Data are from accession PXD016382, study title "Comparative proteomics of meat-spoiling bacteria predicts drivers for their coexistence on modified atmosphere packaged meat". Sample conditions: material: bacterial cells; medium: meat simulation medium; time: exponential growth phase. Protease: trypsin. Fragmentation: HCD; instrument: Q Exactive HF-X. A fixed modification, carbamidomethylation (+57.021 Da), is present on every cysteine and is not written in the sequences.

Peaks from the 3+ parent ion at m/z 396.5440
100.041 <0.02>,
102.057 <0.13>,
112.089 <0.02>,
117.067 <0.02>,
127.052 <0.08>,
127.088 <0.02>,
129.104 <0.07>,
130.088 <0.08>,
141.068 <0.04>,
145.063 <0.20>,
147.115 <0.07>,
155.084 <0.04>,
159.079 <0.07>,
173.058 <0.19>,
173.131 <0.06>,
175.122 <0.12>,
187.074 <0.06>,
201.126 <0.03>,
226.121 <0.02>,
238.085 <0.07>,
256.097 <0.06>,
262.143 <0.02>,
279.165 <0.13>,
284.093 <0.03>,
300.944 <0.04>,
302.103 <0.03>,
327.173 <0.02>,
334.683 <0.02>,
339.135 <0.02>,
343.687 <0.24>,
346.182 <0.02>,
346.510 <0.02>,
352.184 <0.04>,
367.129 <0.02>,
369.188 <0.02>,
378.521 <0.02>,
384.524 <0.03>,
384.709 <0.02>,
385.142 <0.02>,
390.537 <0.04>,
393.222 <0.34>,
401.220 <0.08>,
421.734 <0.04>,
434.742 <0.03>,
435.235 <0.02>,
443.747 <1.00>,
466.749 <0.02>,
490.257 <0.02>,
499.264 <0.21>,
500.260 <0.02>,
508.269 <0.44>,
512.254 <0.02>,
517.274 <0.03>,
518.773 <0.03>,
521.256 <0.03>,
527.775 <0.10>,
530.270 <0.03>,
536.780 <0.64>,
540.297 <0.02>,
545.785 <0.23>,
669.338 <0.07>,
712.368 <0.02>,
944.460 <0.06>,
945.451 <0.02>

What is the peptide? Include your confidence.
#1 PGTNTRPTTDK	99%

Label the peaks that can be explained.
536.780: y10-18(2+) | 508.269: y9-18(2+) | 545.785: y10(2+) | 130.088: y1-17 | 147.115: y1 | 129.104: y1-18 | 390.537: parent-18(3+) | 155.084: b2 | 517.274: y9(2+) | 521.256: b10(2+) | 127.088: a2 | 512.254: b10-18(2+) | 262.143: y2 | 112.089: immonium R-17 | 466.749: y8(2+)

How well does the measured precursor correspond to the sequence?
The calculated m/z is 396.5387, so the error is +13.4 ppm.

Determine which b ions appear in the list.
b2 and b10.